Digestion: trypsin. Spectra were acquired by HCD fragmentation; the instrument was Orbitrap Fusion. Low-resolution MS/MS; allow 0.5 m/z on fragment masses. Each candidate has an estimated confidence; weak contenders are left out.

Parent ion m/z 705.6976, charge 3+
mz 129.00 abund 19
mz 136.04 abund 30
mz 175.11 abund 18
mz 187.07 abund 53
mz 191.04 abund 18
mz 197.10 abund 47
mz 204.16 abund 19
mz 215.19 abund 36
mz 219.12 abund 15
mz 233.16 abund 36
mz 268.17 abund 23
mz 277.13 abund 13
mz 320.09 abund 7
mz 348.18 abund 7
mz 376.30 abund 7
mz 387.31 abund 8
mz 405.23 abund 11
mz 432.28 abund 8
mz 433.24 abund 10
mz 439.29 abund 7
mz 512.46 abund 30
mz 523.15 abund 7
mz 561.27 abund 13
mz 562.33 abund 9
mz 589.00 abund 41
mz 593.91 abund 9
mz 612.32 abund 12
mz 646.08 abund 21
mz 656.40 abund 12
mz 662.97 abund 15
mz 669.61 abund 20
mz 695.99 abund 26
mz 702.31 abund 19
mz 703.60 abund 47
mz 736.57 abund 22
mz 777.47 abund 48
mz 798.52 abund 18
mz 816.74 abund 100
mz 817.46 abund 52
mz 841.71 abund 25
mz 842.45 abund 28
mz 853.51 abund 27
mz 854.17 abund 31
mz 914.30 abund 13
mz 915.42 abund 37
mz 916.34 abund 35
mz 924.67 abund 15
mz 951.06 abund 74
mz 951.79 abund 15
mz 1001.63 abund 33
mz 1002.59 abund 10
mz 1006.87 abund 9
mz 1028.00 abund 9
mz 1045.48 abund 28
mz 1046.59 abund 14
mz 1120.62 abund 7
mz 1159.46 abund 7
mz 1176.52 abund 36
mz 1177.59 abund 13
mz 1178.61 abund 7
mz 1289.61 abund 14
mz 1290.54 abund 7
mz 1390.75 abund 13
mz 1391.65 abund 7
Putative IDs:
1. LTAFEYTIMETLIRNN(+0.98)GK	likely
2. LTAFEYTIMETLIRN(+0.98)NGK	long shot
What each peak is for the leading candidate:
204.16  y2
702.31  y6
1045.48  y9
523.15  y9 2+
1176.52  y10
1289.61  y11
1390.75  y12
695.99  y12 2+
777.47  y13 2+
915.42  y15 2+
951.06  y16 2+
1001.63  y17 2+
215.19  b2
129.00  y1-H2O
1159.46  y10-NH3
197.10  b2-H2O
268.17  b3-H2O
187.07  a2
433.24  b4 or y4
589.00  y10 2+ or y5
841.71  y14 2+ or b14 2+
136.04  immonium Y
1046.59  y9 M+1
1177.59  y10 M+1
1290.54  y11 M+1
1391.65  y12 M+1